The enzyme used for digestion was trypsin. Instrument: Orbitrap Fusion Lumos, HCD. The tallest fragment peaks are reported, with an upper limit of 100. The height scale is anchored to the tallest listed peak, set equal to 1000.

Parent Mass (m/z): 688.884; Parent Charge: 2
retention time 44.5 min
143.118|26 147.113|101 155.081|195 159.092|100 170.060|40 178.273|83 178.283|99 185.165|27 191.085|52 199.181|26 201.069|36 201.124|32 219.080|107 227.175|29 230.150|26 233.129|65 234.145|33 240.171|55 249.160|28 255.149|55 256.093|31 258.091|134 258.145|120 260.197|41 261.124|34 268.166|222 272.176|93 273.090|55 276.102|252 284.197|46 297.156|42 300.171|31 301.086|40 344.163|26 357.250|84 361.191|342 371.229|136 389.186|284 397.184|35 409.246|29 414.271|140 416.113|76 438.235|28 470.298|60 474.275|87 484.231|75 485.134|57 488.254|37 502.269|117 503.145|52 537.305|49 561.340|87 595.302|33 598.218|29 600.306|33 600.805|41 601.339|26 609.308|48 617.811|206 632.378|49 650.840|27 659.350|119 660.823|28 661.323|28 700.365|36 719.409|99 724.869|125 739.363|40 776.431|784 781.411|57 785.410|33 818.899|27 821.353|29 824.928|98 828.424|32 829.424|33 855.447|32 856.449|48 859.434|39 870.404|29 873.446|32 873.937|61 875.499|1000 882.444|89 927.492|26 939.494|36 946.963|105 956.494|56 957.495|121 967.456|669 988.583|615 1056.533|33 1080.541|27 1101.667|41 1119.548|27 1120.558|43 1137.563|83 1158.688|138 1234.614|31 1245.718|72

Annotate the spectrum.
147.113 is y1 +K, 260.197 is y2 +I, 357.250 is y3 +P, 414.271 is y4 +G, 561.340 is y5 +F, 632.378 is y6 +A, 719.409 is y7 +S, 776.431 is y8 +G, 875.499 is y9 +V, 988.583 is y10 +I, 1101.667 is y11 +L, 1158.688 is y12 +G, 1245.718 is y13 +S, 219.080 is b2 +MS, 276.102 is b3 +G, 389.186 is b4 +L, 502.269 is b5 +I, 601.339 is b6 +V, 201.069 is b2-18, 258.091 is b3-18, 191.085 is a2, 361.191 is a4, 474.275 is a5, 155.081 is int(GP), 199.181 is int(LI-28), 227.175 is int(LI), 258.145 is int(SGL), 268.166 is int(GPI), 284.197 is int(GLI), 371.229 is int(SGLI)

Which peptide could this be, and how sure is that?
MSGLIVGSAFGPIK
Conf.: 99%
Not ruled out: -